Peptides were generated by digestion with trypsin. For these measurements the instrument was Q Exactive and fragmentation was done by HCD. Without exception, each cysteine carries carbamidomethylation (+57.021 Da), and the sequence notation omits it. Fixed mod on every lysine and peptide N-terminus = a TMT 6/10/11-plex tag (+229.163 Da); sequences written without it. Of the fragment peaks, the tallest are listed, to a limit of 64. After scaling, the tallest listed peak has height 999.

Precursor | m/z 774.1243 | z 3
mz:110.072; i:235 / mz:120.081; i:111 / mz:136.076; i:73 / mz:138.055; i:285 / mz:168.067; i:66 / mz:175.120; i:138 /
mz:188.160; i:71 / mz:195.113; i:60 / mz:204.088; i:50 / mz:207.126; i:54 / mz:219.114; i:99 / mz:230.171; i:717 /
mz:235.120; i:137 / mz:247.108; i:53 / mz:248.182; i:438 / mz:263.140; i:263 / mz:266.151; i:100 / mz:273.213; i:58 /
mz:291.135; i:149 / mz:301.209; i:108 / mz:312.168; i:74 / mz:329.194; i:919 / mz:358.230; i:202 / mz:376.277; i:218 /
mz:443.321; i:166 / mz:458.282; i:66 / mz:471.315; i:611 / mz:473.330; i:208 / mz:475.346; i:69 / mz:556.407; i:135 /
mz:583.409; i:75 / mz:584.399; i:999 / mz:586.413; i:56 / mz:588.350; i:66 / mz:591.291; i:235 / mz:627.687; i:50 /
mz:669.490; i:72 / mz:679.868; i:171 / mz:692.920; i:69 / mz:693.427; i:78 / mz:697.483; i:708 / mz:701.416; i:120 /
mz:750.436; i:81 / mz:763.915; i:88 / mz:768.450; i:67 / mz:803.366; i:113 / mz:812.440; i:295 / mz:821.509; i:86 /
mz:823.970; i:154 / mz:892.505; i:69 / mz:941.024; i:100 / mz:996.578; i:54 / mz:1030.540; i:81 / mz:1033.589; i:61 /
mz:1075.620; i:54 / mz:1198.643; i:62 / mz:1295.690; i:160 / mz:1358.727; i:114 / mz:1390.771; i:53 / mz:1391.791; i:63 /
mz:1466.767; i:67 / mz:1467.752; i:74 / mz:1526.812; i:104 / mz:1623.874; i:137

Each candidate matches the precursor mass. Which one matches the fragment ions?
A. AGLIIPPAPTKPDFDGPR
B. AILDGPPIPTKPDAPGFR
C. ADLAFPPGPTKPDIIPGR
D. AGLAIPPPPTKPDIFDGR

Answer: A (AGLIIPPAPTKPDFDGPR). b and y ions matched to peaks: 16 for A, 2 for B, 4 for C and 4 for D.

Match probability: 99%
Peak identities: {"F immonium": 120.08, "y(1)": 175.12, "int PP": 195.11, "intact tag": 230.17, "int PPA": 266.15, "a(1)": 273.21, "b(1)": 301.21, "y(3)-NH3": 312.17, "y(3)": 329.19, "b(2)": 358.23, "a(3)": 443.32, "b(3)": 471.32, "a(4)": 556.41, "b(4)": 584.40, "y(5)": 591.29, "a(5)": 669.49, "y(10)++": 679.87, "b(5)": 697.48, "y(12)++": 763.92, "prec-NH3+++": 768.45, "y(7)": 803.37, "y(13)++": 812.44, "int PPAPTK": 821.51, "b(15)++": 996.58, "y(10)": 1358.73, "y(12)": 1526.81, "y(13)": 1623.87}